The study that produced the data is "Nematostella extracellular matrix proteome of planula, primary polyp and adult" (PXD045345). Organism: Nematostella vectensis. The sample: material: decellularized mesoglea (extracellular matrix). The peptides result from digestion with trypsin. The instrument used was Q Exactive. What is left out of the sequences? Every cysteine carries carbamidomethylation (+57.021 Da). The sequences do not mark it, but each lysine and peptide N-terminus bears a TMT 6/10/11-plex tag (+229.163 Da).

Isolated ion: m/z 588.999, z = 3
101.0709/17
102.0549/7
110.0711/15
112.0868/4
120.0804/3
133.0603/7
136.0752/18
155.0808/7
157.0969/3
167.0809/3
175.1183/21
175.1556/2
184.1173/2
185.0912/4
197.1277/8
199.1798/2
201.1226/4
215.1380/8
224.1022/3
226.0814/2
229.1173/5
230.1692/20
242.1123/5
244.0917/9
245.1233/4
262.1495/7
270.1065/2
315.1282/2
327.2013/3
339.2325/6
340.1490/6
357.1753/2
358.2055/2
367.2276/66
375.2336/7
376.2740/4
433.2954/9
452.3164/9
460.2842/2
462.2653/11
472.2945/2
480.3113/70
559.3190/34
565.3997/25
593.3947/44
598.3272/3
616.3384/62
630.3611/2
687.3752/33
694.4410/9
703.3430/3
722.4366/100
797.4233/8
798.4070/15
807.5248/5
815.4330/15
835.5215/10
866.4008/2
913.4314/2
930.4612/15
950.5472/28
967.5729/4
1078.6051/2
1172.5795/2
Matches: {"HIIEIDQAGPSLSR": 0.99}
Modifications: only the fixed ones
Theoretical neutral mass: 1763.9733 Da
Intensity explained: 89%
Cleavages seen: 13 of 13
Source protein: Endothelin-converting enzyme 1 (NEMVEDRAFT_v1g102981, A7S3J6)
Protein's organism: Nematostella vectensis
Residues whose order the peaks leave open: none
Assigned peaks:
175.1183	y1+
262.1495	y2+
375.2336	y3+
462.2653	y4+
559.3190	y5+
616.3384	y6+
687.3752	y7+
815.4330	y8+
930.4612	y9+
1172.5795	y11+
367.2276	b1+
184.1173	b1++
480.3113	b2+
593.3947	b3+
722.4366	b4+
835.5215	b5+
950.5472	b6+
1078.6051	b7+
245.1233	y2-NH3+
358.2055	y3-NH3+
598.3272	y6-H2O+
797.4233	y8-H2O+
798.4070	y8-NH3+
913.4314	y9-NH3+
339.2325	a1+
452.3164	a2+
565.3997	a3+
694.4410	a4+
807.5248	a5+
155.0808	int. GP
157.0969	int. PS-CO
167.0809	int. PS-H2O
185.0912	int. PS
201.1226	int. SL
224.1022	int. GPS-H2O
229.1173	int. ID
242.1123	int. GPS
244.0917	int. DQ
315.1282	int. DQA
357.1753	int. IDQ
101.0709	immonium Q
102.0549	immonium E
110.0711	immonium H
112.0868	immonium R-NH3
230.1692	tag ion